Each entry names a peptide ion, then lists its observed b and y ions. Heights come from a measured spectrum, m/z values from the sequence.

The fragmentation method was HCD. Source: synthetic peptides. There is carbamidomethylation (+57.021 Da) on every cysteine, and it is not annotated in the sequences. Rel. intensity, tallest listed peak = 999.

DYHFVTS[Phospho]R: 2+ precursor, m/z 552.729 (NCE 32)
```
mz 175.119 intensity 40 = y1
mz 279.098 intensity 30 = b2
mz 413.684 intensity 10 = y6²⁺
mz 416.156 intensity 999 = b3
mz 542.233 intensity 10 = y4
mz 563.225 intensity 220 = b4
mz 662.293 intensity 80 = b5
mz 689.302 intensity 50 = y5
mz 826.361 intensity 10 = y6
```

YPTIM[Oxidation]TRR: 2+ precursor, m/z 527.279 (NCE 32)
```
mz 175.119 intensity 999 = y1
mz 261.123 intensity 250 = b2
mz 346.697 intensity 59 = y5²⁺
mz 362.171 intensity 166 = b3
mz 397.221 intensity 83 = y6²⁺
mz 432.268 intensity 71 = y3
mz 445.747 intensity 809 = y7²⁺
mz 475.255 intensity 36 = b4
mz 579.303 intensity 83 = y4
mz 692.387 intensity 36 = y5
mz 793.435 intensity 155 = y6
mz 879.439 intensity 166 = b7
mz 890.488 intensity 48 = y7
```

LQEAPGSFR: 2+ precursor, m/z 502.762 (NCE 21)
```
mz 242.150 intensity 679 = b2
mz 282.150 intensity 40 = y5²⁺
mz 371.193 intensity 180 = b3
mz 442.230 intensity 190 = b4
mz 446.220 intensity 150 = y8²⁺
mz 466.241 intensity 20 = y4
mz 563.294 intensity 549 = y5
mz 634.331 intensity 250 = y6
mz 763.373 intensity 999 = y7
mz 891.432 intensity 20 = y8
```

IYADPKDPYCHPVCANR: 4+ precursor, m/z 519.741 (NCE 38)
```
mz 175.119 intensity 120 = y1
mz 277.155 intensity 130 = b2
mz 358.679 intensity 110 = y6²⁺
mz 360.199 intensity 60 = y3
mz 427.208 intensity 60 = y7²⁺
mz 463.219 intensity 20 = b4
mz 507.224 intensity 70 = y8²⁺
mz 520.230 intensity 390 = y4
mz 538.582 intensity 80 = y13³⁺
mz 588.755 intensity 50 = y9²⁺
mz 619.298 intensity 170 = y5
mz 637.282 intensity 400 = y10²⁺
mz 694.795 intensity 110 = y11²⁺
mz 716.351 intensity 999 = y6
mz 758.843 intensity 50 = y12²⁺
mz 807.369 intensity 80 = y13²⁺
mz 853.410 intensity 210 = y7
mz 1013.440 intensity 80 = y8
mz 1176.504 intensity 20 = y9
mz 1273.557 intensity 70 = y10
```

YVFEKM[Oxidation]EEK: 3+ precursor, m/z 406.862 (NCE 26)
```
mz 147.113 intensity 110 = y1
mz 263.139 intensity 130 = b2
mz 276.155 intensity 100 = y2
mz 340.668 intensity 50 = y5²⁺
mz 405.189 intensity 90 = y6²⁺
mz 478.723 intensity 999 = y7²⁺
mz 528.258 intensity 380 = y8²⁺
mz 552.233 intensity 90 = y4
mz 680.328 intensity 210 = y5
mz 809.371 intensity 160 = y6
mz 956.439 intensity 40 = y7
```